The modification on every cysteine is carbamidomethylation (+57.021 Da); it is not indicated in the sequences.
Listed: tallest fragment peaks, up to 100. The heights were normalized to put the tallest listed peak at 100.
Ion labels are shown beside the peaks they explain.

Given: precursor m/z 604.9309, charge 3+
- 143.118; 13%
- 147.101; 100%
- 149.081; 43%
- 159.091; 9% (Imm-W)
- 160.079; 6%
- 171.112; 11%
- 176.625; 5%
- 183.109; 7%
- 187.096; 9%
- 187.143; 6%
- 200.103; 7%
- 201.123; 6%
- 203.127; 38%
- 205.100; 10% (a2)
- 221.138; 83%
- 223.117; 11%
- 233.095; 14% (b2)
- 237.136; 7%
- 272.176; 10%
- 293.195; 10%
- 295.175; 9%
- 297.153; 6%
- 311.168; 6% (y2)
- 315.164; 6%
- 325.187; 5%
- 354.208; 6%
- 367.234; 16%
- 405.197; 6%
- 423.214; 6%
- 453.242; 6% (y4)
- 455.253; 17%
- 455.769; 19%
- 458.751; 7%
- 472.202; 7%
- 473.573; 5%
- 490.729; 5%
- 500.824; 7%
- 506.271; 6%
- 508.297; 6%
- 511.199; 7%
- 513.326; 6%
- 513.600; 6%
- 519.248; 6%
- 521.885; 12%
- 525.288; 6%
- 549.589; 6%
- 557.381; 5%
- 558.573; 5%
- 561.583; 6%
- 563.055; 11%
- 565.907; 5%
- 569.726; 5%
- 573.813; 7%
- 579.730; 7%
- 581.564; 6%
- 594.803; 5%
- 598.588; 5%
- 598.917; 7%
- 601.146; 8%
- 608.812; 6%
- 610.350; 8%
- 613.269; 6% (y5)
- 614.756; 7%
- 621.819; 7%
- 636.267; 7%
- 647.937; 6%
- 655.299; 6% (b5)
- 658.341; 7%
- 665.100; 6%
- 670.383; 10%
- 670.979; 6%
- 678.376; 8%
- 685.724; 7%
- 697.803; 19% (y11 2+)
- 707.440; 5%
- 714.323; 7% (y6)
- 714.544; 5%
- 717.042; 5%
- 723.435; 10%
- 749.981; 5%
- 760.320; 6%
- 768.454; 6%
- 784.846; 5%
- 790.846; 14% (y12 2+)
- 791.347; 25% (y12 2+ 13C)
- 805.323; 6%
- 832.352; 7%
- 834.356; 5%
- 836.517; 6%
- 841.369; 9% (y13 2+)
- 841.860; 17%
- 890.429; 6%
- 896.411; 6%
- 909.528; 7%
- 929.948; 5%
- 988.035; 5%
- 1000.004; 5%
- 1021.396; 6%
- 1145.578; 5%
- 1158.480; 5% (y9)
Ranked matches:
  MTWHVHCFTCAACK(+4.03) [85%]
Error: +2.3 ppm | Backbone bonds with an ion: 8 of 13 | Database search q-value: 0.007 | Protein: PDZ and LIM domain protein 7 (PDLIM7, Q9NR12) | Neutral mass: 1811.771 Da | Residues whose order the peaks leave open: H4-V5, H6-F8, C13-K14

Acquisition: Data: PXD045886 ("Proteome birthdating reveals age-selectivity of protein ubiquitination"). The specimen is from Homo sapiens. The sample: treatment: vehicle (DMSO). Protein digestion was performed with trypsin. Peptides were fragmented with HCD and the spectra were recorded on Orbitrap Fusion Lumos.